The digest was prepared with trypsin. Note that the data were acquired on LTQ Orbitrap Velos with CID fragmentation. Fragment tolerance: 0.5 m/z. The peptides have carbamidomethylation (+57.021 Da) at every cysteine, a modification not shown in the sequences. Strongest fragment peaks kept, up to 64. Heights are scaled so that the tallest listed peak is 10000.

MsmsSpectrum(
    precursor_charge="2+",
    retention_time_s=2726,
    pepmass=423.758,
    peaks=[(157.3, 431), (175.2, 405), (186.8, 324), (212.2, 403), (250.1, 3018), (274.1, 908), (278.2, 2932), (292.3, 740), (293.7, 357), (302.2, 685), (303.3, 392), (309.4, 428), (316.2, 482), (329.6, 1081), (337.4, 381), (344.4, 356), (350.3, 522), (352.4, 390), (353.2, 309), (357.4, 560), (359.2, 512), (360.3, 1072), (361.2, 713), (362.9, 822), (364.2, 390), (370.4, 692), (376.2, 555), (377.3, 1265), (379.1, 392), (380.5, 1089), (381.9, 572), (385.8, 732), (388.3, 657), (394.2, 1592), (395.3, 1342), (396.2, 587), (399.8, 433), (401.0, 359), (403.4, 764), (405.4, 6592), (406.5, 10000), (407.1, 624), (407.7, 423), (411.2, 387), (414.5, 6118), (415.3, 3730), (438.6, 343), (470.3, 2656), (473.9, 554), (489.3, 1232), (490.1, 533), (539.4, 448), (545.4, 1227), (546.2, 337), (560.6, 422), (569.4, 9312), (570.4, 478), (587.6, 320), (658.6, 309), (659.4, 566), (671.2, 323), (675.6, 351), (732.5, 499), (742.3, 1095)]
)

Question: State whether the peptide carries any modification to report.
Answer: No modifications to list.

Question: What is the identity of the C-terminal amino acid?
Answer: It is lysine (K).

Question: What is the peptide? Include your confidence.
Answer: NYVPLLK [secure, 98%]

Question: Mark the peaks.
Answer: 569.4 (y5) | 414.5 (p-H2O^2) | 250.1 (a2) | 278.2 (b2) | 470.3 (y4) | 377.3 (b3) | 360.3 (b3-NH3) | 359.2 (b3-H2O) | 732.5 (y6)

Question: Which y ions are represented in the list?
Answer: y4, y5 and y6.